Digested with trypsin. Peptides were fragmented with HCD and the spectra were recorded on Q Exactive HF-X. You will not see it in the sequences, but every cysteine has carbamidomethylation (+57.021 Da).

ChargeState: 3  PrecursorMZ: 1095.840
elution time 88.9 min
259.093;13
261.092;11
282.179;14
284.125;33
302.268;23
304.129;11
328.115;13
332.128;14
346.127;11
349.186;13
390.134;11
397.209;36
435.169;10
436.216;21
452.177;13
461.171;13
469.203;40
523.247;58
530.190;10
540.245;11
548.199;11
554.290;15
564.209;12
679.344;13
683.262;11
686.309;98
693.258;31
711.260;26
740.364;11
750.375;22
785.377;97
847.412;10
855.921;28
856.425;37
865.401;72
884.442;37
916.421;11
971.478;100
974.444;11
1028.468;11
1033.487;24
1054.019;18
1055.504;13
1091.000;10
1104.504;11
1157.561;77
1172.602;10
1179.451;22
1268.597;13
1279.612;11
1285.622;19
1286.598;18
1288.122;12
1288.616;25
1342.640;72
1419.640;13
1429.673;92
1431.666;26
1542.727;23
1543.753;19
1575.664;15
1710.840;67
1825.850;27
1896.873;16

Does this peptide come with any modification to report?
No modifications to list.

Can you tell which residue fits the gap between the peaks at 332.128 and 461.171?
The difference is 129.043, which corresponds to glutamate (E), residue mass 129.043.

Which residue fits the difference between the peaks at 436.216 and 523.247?
Gap: 87.031 | Match: serine (S) | Residue mass: 87.032

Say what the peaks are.
y3 +SSR at 349.186, y4 +S at 436.216, y5 +S at 523.247, y6 +Y at 686.309, y7 +V at 785.377, y8 +V at 884.442, y9 +S at 971.478, y10 +W at 1157.561, y11 +Q at 1285.622, y12 +G at 1342.640, y13 +S at 1429.673, y14 +L at 1542.727, y16 +PA at 1710.840, y16 2+ at 855.921, y17 +D at 1825.850, y18 +A at 1896.873, y20 2+ +PL at 1054.019, y25 2+ at 1288.122, b3 +AME at 332.128, b4 +E at 461.171, b5 +S at 548.199, b6 +Y at 711.260, b11 at 1179.451, b15 at 1575.664, y11-NH3 at 1268.597, y16-NH3 2+ at 847.412, y25-NH3 2+ at 1279.612, b5-H2O at 530.190, b6-H2O at 693.258, a3 at 304.129, int EE at 259.093, int ME at 261.092, int PLA at 282.179, int PAD at 284.125, int EES-H2O at 328.115, int EES at 346.127, int MEE at 390.134, int PLAD at 397.209, int PADAN at 469.203, int PALSGQ at 554.290, y16 2+ isotope at 856.425, y25 2+ isotope at 1288.616

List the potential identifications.
#1 AMEESYPADANPLADPALSGQWSVVYSSSSR, high

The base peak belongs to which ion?
m/z 971.478 is assigned as y9, that is, the last 9 residues (SVVYSSSSR), charge 1+.

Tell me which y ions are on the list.
y3, y4, y5, y6, y7, y8, y9, y10, y11, y12, y13, y14, y16, y17, y18, y20 and y25.

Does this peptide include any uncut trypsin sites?
None were missed.